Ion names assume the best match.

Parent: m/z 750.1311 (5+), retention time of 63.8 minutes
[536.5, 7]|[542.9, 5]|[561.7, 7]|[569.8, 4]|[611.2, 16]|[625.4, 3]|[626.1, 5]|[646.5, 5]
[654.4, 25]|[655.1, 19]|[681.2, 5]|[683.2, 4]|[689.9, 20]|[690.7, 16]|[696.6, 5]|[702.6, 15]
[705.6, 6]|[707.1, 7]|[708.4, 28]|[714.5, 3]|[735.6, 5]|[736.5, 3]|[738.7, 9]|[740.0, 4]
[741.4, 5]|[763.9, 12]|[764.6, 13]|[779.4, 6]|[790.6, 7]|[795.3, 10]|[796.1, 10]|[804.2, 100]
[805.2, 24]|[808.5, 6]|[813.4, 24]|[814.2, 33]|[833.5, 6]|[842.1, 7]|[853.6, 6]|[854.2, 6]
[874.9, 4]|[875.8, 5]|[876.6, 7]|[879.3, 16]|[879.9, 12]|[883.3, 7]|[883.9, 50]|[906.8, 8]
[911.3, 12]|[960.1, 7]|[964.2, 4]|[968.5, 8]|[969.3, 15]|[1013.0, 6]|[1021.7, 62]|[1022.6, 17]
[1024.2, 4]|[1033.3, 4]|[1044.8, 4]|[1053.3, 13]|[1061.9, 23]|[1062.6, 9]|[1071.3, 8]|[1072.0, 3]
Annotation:
y11^2	654.4
y12^2	689.9
b13^2	763.9
y14^2	804.2
b14^2	813.4
b16^2	906.8
y16^2	911.3
y17^2	968.5
b18^2	1021.7
y19^2 or b19-H2O^2	1061.9
b19^2 or y28^3	1071.3
Sequence: SEGDFDHWFGAYNVGEDDVNNASPEEAEAYRKK - highly likely
Chemical formula: C163H228N44O59; Precursor error: -0.1 ppm; Explained intensity: 37%; Bonds covered: 8 of 32; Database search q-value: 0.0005; Neutral mass: 3745.619 Da

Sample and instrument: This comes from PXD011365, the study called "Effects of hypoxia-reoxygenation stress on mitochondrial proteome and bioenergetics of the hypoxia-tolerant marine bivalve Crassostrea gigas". The sample material stems from Magallana gigas. Sample conditions: material: gill mitochondria. Digestion protease: trypsin. The spectra were recorded with CID fragmentation. Fragment tolerance: 0.5 m/z.